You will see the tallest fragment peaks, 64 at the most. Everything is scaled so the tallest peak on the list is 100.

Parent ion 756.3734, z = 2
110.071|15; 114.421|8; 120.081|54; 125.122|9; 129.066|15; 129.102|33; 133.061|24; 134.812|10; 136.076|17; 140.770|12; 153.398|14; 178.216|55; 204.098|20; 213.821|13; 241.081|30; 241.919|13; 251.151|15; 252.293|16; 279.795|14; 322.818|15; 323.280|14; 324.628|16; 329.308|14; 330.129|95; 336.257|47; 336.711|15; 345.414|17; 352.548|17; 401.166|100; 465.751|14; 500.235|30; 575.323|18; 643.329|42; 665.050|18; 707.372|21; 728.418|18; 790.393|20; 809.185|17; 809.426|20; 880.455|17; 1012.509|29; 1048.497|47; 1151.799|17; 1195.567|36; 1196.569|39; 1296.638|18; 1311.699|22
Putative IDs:
#1 (+42.01)-TDAAVSFAKDFLAGG, 0.99
Calculated monoisotopic mass: 1510.7304 Da; Mass error: +1.2 ppm; Backbone bonds with an ion: 8 of 14; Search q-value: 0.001; Source protein: ADP/ATP translocase 2 (SLC25A5, P05141); Position in protein: 2-16; Taxon: Homo sapiens; Measured neutral mass: 1510.732 Da; Stretches of unproven order: T1-A3, S6-A8, K9-D10
Matched peaks: 401.17 [b4] | 330.13 [b3] | 120.08 [imm F] | 1048.50 [b10] | 1196.57 [b11 isotope] | 1195.57 [b11] | 500.24 [b5] | 241.08 [b2-18] | 1012.51 [y10] | 133.06 [y2] | 707.37 [y7] | 204.10 [y3] | 129.07 [internal AG]

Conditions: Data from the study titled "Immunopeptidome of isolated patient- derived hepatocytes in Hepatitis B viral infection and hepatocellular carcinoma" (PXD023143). Organism(s): Homo sapiens. No enzymatic digestion preceded the measurement of these peptides. Instrument and fragmentation method: Orbitrap Fusion Lumos, HCD.